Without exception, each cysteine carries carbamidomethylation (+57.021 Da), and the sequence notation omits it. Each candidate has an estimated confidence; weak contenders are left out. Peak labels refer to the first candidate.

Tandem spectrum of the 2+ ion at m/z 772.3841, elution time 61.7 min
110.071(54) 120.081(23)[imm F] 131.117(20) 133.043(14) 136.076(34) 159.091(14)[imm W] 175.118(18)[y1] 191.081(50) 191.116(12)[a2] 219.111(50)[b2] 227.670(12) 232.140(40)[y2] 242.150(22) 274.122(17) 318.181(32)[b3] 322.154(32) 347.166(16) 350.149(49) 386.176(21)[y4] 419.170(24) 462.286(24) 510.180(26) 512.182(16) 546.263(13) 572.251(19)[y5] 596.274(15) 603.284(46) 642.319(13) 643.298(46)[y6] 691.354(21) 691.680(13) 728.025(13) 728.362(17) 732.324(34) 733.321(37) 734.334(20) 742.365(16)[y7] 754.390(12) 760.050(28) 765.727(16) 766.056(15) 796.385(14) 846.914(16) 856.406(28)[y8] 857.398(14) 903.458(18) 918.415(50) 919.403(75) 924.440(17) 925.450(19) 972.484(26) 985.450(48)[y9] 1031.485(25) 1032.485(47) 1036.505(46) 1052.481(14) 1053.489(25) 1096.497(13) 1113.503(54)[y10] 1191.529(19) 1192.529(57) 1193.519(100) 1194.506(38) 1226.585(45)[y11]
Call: FAVLQENVAWGN[Ammonia-loss]GR (medium, 70%)
Neutral mass: 1542.754 Da

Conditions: Species sampled: Homo sapiens. The sample: material: colon biopsy tissue; clinical group: severe ulcerative colitis; treatment: none (no infliximab history). Protein cleavage by trypsin. The instrument was Orbitrap Exploris 480, and the fragmentation method was HCD.